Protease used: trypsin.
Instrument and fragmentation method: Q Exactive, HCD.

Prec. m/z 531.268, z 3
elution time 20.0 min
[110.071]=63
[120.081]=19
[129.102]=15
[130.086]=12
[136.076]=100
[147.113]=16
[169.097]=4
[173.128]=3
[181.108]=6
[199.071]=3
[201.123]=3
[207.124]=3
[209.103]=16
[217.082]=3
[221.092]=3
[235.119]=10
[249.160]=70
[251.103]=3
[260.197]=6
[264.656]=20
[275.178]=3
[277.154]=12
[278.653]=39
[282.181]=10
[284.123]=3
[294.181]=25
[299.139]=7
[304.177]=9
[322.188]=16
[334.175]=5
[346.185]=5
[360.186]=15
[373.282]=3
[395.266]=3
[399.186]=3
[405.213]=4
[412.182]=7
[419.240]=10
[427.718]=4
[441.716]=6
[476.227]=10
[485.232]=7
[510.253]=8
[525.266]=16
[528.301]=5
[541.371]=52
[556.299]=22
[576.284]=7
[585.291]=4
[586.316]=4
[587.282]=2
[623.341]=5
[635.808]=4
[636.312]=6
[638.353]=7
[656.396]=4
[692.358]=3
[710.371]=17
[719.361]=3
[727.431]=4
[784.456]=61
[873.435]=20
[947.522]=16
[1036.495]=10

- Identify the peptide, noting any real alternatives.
  1) HALPHYYSLSEFK: 99%

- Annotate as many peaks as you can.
  110.071: imm. H, 120.081: imm. F, 129.102: y1-H2O, 130.086: y1-NH3, 136.076: imm. Y, 147.113: y1, 173.128: SL-CO internal, 181.108: a2, 199.071: SE-H2O internal, 201.123: SL internal, 207.124: PH-CO internal, 209.103: b2, 217.082: SE internal, 235.119: PH internal, 251.103: YS internal, 277.154: y2-NH3, 278.653: b5 2+, 282.181: ALP internal, 294.181: y2, 304.177: b3-H2O, 322.188: b3, 360.186: b6 2+, 405.213: y3-H2O, 419.240: b4, 441.716: b7 2+, 476.227: b8-H2O 2+, 485.232: b8 2+, 510.253: y4, 525.266: prec-H2O 3+, 528.301: a5, 556.299: b5, 576.284: b10-H2O 2+, 585.291: b10 2+, 587.282: y9 2+, 623.341: y5, 635.808: y10 2+, 636.312: y10 2+ iso1, 710.371: y6, 719.361: b6, 873.435: y7, 1036.495: y8

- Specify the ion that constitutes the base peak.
  Ion: imm. Y. m/z: 136.076. Corresponds to the immonium ion of tyrosine.

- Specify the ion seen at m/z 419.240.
  The annotation at m/z 419.240 is b4, which stands for the first 4 residues (HALP), charge 1+.